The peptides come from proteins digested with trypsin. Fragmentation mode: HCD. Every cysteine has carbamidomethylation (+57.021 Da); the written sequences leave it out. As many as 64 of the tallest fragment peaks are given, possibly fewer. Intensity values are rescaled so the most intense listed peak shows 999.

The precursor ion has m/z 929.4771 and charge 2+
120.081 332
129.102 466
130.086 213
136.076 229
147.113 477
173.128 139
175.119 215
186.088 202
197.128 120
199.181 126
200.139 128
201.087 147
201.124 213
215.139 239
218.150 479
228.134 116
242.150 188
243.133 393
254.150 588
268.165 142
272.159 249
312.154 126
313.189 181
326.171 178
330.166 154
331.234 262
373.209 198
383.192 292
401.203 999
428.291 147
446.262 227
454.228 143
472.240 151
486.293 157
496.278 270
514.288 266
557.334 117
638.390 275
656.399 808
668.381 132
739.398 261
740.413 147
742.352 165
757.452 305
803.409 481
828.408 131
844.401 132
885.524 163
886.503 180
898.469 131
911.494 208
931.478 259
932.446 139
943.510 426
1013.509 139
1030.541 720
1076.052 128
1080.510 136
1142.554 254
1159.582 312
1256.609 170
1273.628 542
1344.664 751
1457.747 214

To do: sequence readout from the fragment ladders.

The uncharged mass of the precursor at m/z 929.4771 (2+) is 1856.940 Da.

y ions in order from the C-terminus, measured from water plus a proton (19.018):
y1 147.113: +128.095 = K
y2 218.150: +71.037 = A
y3 331.234: +113.084 = L/I
y4 446.262: +115.028 = D
y6 656.399: +210.137 = perhaps L/I + P (order unknown)
y7 757.452: +101.053 = T
y9 943.510: +186.058 = perhaps A + D, or E + G (order unknown)
y10 1030.541: +87.031 = S
y11 1159.582: +129.041 = E
y12 1273.628: +114.046 = N
y13 1344.664: +71.036 = A
y14 1457.747: +113.083 = L/I
Remaining mass between the last y ion and MH+: 400.20 = an open gap

b series, reading in from the N-terminus, initial value a proton (1.007):
b ion 272.159: +271.152 = an open gap
b ion 401.203: +129.044 = E
b ion 514.288: +113.085 = L/I
b ion 828.408: +314.120 = perhaps Q + W (order unknown)

Reading, N- to C-terminus: (271.152 Da)ELANES(186.058 Da)T(210.137 Da)DLAK (unresolved stretches are given as masses). Any L could be I.

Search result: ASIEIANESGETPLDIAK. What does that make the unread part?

271.152 = ASI (calculated 271.153)
186.058 = GE (calculated 186.064)
210.137 = PL (calculated 210.137)
Total: 1856.937 Da calculated, 1856.940 Da from the precursor.

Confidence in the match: secure, 99%
Assigned peaks: {"129.102": "y1-H2O", "130.086": "y1-NH3", "147.113": "y1", "186.088": "int(AN)", "200.139": "y2-H2O", "201.124": "y2-NH3", "215.139": "int(IE-CO)", "218.150": "y2", "243.133": "int(IE)", "254.150": "b3-H2O", "272.159": "b3", "312.154": "int(SIE-H2O)", "326.171": "int(PLD)", "330.166": "int(SIE)", "331.234": "y3", "373.209": "a4", "383.192": "b4-H2O", "401.203": "b4", "446.262": "y4", "486.293": "a5", "496.278": "b5-H2O", "514.288": "b5", "638.390": "y6-H2O", "656.399": "y6", "740.413": "y7-NH3", "757.452": "y7", "828.408": "b8", "943.510": "y9", "1013.509": "y10-NH3", "1030.541": "y10", "1142.554": "y11-NH3", "1159.582": "y11", "1256.609": "y12-NH3", "1273.628": "y12", "1344.664": "y13", "1457.747": "y14"}